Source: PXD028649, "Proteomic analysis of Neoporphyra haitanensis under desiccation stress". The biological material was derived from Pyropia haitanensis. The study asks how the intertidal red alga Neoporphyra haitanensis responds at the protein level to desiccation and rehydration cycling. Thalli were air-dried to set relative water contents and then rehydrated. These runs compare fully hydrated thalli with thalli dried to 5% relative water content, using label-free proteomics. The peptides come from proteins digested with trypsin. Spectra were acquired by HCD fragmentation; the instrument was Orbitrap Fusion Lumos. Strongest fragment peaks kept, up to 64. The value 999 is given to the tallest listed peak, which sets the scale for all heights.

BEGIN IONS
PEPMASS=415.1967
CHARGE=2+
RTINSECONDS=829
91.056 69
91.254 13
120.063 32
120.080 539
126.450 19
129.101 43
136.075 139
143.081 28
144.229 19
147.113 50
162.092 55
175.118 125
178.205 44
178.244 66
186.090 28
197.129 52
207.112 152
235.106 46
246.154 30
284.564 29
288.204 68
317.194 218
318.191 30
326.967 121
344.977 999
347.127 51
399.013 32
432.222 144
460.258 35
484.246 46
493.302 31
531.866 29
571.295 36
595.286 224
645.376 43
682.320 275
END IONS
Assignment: FSYDAAR
Match confidence: confident
Could also be: none in contention
Mods: none
Elemental formula: C37H52N10O12
Calculated mass: 828.3766 Da
Explained intensity: 48%
Backbone bonds with an ion: 6 of 6
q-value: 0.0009
Source protein: Uncharacterized protein (I4F81_008470, A0ACC3C7U9)
Residues: 415-421
Peptide ends: one end was not made by the enzyme
Matched peaks: 120.080: immonium F | 682.320: y6 | 595.286: y5 | 317.194: y3 | 207.112: a2 | 432.222: y4 | 136.075: immonium Y | 175.118: y1 | 235.106: b2 | 246.154: y2 | 143.081: internal AA